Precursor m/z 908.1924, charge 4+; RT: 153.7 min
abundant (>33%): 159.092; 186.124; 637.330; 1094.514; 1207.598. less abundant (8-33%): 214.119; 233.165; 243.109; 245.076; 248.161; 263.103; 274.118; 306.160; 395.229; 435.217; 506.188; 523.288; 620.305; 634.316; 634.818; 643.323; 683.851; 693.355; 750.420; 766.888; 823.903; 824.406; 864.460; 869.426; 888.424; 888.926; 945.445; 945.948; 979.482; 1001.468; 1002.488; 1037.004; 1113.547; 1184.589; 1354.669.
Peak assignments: 159.092 -> W immonium, 186.124 -> a2, 214.119 -> b2, 243.109 -> internal NQ, 245.076 -> internal DE, 248.161 -> y2, 263.103 -> internal FD, 274.118 -> internal SW, 395.229 -> y3, 435.217 -> b7++, 506.188 -> internal FDEN, 523.288 -> y4, 620.305 -> y5-NH3, 634.316 -> b11-H2O++, 634.818 -> b11-H2O++ isotope, 637.330 -> y5, 643.323 -> b11++, 683.851 -> b12-H2O++, 750.420 -> y6, 823.903 -> b14++, 824.406 -> b14++ isotope, 864.460 -> y7, 869.426 -> b7, 888.424 -> b15++, 888.926 -> b15++ isotope, 945.445 -> b16++, 945.948 -> b16++ isotope, 979.482 -> y8, 1094.514 -> y9, 1113.547 -> b9, 1184.589 -> b10, 1207.598 -> y10, 1354.669 -> y11
Call: NVNKEFHMLATVFDENLSWFLDDNINQFTK
Conf.: 99%
Modifications: none; Theoretical neutral mass: 3628.7297 Da; Intensity explained: 90%; Bond coverage: 18 of 29; Organism: Salmo salar; Precursor neutral mass: 3628.740 Da

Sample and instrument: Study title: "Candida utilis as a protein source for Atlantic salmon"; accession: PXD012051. The sample was sourced from Salmo salar. Sample conditions: material: blood plasma. Digestion enzyme: trypsin. The instrument in this experiment was Q Exactive.